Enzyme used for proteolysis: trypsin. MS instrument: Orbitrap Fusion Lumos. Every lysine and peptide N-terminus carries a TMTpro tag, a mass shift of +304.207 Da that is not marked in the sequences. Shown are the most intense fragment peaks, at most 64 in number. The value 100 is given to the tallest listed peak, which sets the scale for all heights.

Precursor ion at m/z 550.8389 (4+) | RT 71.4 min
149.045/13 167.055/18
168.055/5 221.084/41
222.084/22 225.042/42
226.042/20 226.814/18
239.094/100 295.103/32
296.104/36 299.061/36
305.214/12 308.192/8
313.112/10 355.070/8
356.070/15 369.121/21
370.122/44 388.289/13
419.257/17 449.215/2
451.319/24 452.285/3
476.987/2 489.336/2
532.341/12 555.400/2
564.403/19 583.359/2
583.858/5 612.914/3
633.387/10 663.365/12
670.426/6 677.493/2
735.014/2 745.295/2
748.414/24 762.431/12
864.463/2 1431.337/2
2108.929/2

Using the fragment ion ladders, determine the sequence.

Precursor m/z 550.8389, charge 4+, neutral mass 2199.326 Da.

y series, read from the C-terminus, starting from water plus a proton (19.018):
y1 451.319: +432.301 = K(+304.21)
y2 564.403: +113.084 = L/I
y3 677.493: +113.090 = L/I
Beyond the last y ion, up to the whole peptide (MH+): 1522.84 = an unread stretch

b series read N-terminus first; origin at a proton (1.007):
b1 419.257: +418.250 = N with the terminal +304.21
b2 532.341: +113.084 = L/I
b3 633.387: +101.046 = T
b4 748.414: +115.027 = D

From b 748.414, y 677.493 and the neutral mass: 775.43 = an unread stretch

From these steps alone: NLTD[775.43 Da]LLK. Each L may be isoleucine.

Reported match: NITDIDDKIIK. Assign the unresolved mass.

775.43: IDDK[+304.2071], 775.440 by calculation
Whole peptide: calculated 2199.330 Da, measured 2199.326.

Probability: 99%
Annotation: y1 = 451.319 | y2 = 564.403 | y3 = 677.493 | y4++ = 555.400 | y5++ = 612.914 | y6++ = 670.426 | b1 = 419.257 | b2 = 532.341 | b3 = 633.387 | b4 = 748.414 | b8++ = 762.431 | cleaved tag = 305.214